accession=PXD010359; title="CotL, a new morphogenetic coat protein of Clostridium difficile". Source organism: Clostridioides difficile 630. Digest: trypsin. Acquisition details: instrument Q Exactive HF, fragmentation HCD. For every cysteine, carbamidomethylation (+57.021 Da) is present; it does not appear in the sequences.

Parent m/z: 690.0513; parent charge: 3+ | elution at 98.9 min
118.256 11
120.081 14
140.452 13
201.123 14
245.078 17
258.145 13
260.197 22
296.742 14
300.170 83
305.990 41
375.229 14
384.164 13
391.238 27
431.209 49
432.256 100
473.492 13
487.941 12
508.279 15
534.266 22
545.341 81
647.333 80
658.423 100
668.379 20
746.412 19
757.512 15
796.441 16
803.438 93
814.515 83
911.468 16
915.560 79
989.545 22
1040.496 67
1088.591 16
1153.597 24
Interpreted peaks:
- 375.229: y3 +LSR
- 432.256: y4 +G
- 545.341: y5 +I
- 658.423: y6 +L
- 814.515: y8 +GV
- 915.560: y9 +T
- 668.379: b7
- 796.441: b8 +Q
- 911.468: b9 +D
- 1040.496: b10 +E
- 1153.597: b11 +L
- 647.333: b13-H2O(2+)
- 201.123: internal-LS
- 245.078: internal-DE
- 258.145: internal-TGV
Match: [Delta:H(2)C(2)]-KGGTANLQDELTGVLIGLSR 0.30